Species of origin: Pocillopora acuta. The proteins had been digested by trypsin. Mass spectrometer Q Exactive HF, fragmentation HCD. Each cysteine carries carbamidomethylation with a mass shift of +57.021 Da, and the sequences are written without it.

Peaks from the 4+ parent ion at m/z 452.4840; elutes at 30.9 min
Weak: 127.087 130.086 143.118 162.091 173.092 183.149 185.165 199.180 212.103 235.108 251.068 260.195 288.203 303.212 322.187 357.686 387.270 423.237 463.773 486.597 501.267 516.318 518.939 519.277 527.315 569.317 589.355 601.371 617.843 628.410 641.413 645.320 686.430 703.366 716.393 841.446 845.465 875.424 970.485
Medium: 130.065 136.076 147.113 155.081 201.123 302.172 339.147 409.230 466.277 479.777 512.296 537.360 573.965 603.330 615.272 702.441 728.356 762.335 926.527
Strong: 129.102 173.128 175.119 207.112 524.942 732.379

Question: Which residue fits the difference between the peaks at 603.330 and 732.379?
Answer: The residue mass of glutamate (E) is 129.043, which matches the gap of 129.049.

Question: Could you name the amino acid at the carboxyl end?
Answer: That is arginine (R).

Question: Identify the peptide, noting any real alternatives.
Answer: SFDRVEDLIEHYKR
How sure: 0.99

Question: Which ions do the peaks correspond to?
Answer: 136.076 is imm Y | 175.119 is y1 | 207.112 is a2 | 235.108 is b2 | 302.172 is y4++ | 303.212 is y2 | 357.686 is y5-H2O++ | 423.237 is y6++ | 466.277 is y3 | 479.777 is y7++ | 486.597 is y11+++ | 524.942 is y12+++ | 573.965 is y13+++ | 603.330 is y4 | 732.379 is y5 | 845.465 is y6

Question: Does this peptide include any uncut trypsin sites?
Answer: The sequence shows 2: after R4 and K13.

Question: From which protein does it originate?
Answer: Cytoplasmic protein NCK2 (pdam_00015505, A0A3M6UQ19, Pocillopora damicornis), residues 333 to 346; it is shared, with other genes numbering 1.

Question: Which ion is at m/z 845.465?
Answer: The ion at m/z 845.465 is y6, corresponding to the last 6 residues (IEHYKR), charge 1+.